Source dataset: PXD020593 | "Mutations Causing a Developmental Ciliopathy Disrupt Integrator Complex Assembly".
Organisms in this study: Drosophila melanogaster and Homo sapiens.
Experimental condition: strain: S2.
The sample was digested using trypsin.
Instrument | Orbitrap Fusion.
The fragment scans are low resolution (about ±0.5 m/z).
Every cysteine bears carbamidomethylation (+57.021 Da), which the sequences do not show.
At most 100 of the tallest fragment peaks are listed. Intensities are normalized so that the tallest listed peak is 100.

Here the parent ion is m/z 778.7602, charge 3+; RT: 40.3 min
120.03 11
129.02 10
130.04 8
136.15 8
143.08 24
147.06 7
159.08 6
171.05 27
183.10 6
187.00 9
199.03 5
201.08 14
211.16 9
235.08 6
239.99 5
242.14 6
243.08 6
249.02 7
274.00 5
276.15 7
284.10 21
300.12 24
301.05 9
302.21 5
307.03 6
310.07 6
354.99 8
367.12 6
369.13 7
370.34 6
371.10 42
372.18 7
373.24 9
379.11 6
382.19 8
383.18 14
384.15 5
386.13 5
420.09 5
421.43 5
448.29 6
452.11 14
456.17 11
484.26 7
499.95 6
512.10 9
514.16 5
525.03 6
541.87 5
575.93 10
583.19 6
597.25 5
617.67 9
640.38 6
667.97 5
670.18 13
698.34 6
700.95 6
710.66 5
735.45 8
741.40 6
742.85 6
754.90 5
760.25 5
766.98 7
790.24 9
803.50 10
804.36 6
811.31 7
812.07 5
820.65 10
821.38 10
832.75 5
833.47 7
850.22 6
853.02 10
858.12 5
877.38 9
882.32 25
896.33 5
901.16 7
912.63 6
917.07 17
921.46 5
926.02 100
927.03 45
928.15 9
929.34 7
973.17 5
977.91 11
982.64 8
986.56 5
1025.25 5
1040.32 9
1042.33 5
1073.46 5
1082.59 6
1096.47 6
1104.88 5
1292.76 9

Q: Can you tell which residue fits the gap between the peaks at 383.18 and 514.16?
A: Between the peaks lies a gap of 130.98, matching methionine (M), for which the residue mass is 131.04.

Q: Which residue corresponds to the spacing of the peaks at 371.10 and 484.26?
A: The separation is 113.16, consistent with leucine or isoleucine (L/I) at residue mass 113.08.

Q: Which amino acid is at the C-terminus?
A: The residue is lysine (K).

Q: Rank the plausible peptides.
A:
* GLEAIPLSVDLWIHYLMHVK (98%)

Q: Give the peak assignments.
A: 129.02 = y1-H2O, 136.15 = imm Y, 143.08 = a2, 147.06 = y1, 159.08 = imm W, 171.05 = b2, 300.12 = b3, 371.10 = b4, 372.18 = b4 iso1, 383.18 = y3, 384.15 = y3 iso1, 484.26 = b5, 514.16 = y4, 617.67 = y15 3+, 670.18 = y10 2+, 790.24 = y6, 821.38 = y13 2+, 877.38 = y14 2+, 917.07 = y15-H2O 2+, 926.02 = y15 2+, 982.64 = y16 2+, 1082.59 = y18 2+

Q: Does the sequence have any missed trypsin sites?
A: No site was missed.